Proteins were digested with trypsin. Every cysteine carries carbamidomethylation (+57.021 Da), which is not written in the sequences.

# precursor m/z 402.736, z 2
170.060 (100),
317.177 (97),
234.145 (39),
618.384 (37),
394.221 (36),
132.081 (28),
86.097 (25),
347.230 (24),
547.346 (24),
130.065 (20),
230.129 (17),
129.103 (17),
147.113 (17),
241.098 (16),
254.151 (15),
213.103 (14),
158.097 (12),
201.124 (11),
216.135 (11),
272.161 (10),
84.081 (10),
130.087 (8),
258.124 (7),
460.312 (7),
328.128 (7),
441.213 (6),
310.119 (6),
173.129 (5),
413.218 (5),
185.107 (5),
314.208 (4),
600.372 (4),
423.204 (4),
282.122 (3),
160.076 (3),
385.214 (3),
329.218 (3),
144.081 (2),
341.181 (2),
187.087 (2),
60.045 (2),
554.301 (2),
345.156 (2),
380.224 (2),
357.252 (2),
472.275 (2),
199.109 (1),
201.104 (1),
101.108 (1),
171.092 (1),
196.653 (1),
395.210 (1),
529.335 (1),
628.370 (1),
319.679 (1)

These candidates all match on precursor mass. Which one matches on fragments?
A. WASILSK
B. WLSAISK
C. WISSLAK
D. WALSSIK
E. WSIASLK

Candidate A.

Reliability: near certain
Peaks accounted for: imm. S 60.05 | imm. K-NH3 84.08 | imm. L/I 86.10 | imm. K 101.11 | y1-H2O 129.10 | y1-NH3 130.09 | y1 147.11 | y2-H2O 216.14 | a2 230.13 | y2 234.15 | internal-ASI-H2O 254.15 | b2 258.12 | internal-ASI 272.16 | internal-SIL 314.21 | y3-H2O 329.22 | b3 345.16 | y3 347.23 | precursor-NH3++ 394.22 | y4 460.31 | y5-H2O 529.34 | y5 547.35 | y6-H2O 600.37 | y6 618.38